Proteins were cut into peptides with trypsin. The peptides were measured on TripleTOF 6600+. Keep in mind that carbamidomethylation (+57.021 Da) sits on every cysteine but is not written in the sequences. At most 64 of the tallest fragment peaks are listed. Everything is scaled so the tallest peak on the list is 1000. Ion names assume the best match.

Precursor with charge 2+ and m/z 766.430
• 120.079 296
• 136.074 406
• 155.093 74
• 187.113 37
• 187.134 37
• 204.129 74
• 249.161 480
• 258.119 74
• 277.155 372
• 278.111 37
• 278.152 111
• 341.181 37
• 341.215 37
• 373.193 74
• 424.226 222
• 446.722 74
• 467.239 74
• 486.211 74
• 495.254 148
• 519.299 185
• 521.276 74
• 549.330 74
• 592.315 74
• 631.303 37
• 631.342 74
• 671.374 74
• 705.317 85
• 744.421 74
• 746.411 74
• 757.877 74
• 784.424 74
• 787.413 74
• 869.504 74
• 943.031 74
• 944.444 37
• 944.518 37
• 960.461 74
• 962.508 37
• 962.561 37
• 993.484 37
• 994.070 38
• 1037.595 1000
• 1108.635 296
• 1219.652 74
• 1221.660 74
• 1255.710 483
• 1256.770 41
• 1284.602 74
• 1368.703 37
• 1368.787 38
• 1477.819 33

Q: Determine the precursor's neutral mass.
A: 1530.845 Da, the result of (m/z minus 1.00728) times 2.

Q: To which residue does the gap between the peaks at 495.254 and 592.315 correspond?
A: It works out to 97.061, which fits proline (P) (residue mass 97.053).

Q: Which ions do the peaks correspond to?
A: 869.504 (y7), 1037.595 (y9), 519.299 (y9^2), 1108.635 (y10), 1255.710 (y11), 1368.787 (y12), 277.155 (b2), 424.226 (b3), 495.254 (b4), 592.315 (b5), 249.161 (a2), 631.342 (internal-PALTTF), 120.079 (imm(F)), 136.074 (imm(Y))

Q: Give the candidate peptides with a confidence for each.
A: YLFAPALTTFLFK (99%)

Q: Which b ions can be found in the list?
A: b2, b3, b4 and b5.

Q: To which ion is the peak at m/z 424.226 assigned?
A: The peak at m/z 424.226 is assigned to b3, which represents the first 3 residues (YLF), charge 1+.

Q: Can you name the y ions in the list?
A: y7, y9, y10, y11 and y12.

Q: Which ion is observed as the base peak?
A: Assignment for m/z 1037.595: y9, i.e. the last 9 residues (PALTTFLFK), charge 1+.